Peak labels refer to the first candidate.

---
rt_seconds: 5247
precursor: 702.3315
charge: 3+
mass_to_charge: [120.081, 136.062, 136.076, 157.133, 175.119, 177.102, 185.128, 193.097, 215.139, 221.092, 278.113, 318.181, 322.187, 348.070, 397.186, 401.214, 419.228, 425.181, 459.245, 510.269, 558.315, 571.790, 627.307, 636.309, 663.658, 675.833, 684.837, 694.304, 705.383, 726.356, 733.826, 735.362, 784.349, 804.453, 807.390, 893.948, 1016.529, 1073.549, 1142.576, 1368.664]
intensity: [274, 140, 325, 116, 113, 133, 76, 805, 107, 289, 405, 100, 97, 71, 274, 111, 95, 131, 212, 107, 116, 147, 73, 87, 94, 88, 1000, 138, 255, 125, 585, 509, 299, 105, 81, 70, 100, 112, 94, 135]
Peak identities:
m/z 175.12: y1 +R
m/z 322.19: y2 +F
m/z 459.25: y3 +H
m/z 558.32: y4 +V
m/z 705.38: y5 +F
m/z 804.45: y6 +V
m/z 1016.53: y8 +PD
m/z 1073.55: y9 +G
m/z 733.83: y12(2+) +PES[Phospho]
m/z 784.35: y13(2+) +T
m/z 221.09: b2 +GY
m/z 278.11: b3 +G
m/z 425.18: b4 +F
m/z 1142.58: y10-H3PO4
m/z 571.79: y10-H3PO4(2+)
m/z 636.31: y11-H3PO4(2+)
m/z 1368.66: y12-H3PO4
m/z 684.84: y12-H3PO4(2+)
m/z 735.36: y13-H3PO4(2+)
m/z 893.95: y16-H3PO4(2+)
m/z 193.10: a2
m/z 397.19: a4
m/z 215.14: int(IT)
m/z 318.18: int(GFI)
m/z 419.23: int(GFIT)
m/z 120.08: F immonium
m/z 136.08: Y immonium
ID: GYGFITPES[Phospho]GPDVFVHFR (probable, 90%)
Calculated monoisotopic mass: 2103.9455 Da; Matched intensity: 83%; Backbone bonds with an ion: 13 of 17; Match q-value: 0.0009; Protein: Probable cold-shock protein (PA0456, Q9I662); Residues: 16-33; Protein's organism: Pseudomonas aeruginosa

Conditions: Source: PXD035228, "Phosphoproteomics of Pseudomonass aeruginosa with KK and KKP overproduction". The specimen is from Pseudomonas aeruginosa PAO1. Conditions of this sample: strain: PAO1; genotype: overexpression of pfkA-pfkB-pfpC (KKP) from pHERD20T; treatment: L-arabinose induction; medium: LB with ampicillin. Digest: trypsin. The instrument was Q Exactive HF, and the fragmentation method was HCD.